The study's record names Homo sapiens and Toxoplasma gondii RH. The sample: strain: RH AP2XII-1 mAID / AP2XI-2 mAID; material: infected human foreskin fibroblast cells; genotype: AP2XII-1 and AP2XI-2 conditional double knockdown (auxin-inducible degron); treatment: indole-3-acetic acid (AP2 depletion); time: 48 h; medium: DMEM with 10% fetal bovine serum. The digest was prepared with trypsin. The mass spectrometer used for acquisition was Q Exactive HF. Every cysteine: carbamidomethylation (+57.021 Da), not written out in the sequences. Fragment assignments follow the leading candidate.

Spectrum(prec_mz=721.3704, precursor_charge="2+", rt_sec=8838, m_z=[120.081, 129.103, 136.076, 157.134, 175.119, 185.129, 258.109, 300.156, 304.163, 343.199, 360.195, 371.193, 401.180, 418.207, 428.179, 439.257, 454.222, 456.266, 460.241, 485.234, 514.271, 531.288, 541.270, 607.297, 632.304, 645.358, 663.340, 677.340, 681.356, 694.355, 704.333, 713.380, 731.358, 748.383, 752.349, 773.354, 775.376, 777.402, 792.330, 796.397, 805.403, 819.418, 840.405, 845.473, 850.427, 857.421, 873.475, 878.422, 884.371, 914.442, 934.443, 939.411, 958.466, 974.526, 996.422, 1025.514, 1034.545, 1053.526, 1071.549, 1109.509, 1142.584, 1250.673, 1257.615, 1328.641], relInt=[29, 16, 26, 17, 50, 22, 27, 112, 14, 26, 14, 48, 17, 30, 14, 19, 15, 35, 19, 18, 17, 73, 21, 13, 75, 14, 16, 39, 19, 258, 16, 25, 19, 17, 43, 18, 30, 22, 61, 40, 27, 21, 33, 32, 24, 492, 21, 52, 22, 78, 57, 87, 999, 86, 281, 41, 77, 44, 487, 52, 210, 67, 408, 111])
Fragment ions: y7 = 958.466 | y6 = 857.421 | y8 = 1071.549 | y10 = 1257.615 | y5 = 694.355 | y9 = 1142.584 | b3 = 300.156 | y11 = 1328.641 | y4 = 531.288 | y1 = 175.119 | b4 = 371.193 | y3 = 418.207 | int ADA = 258.109 | a4 = 343.199 | Imm-Y = 136.076 | b2 = 185.129 | int LTYY = 541.270 | y3-NH3 = 401.180 | b7 = 748.383 | a2 = 157.134 | int TYY = 428.179
Call: LADALTYYIQDR (0.99)
Modified residues: none
Monoisotopic mass: 1440.7249 Da
Precursor error: +0.9 ppm
Matched intensity: 66%
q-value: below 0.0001
Organism: Toxoplasma gondii
Residues whose order the peaks leave open: Q10-D11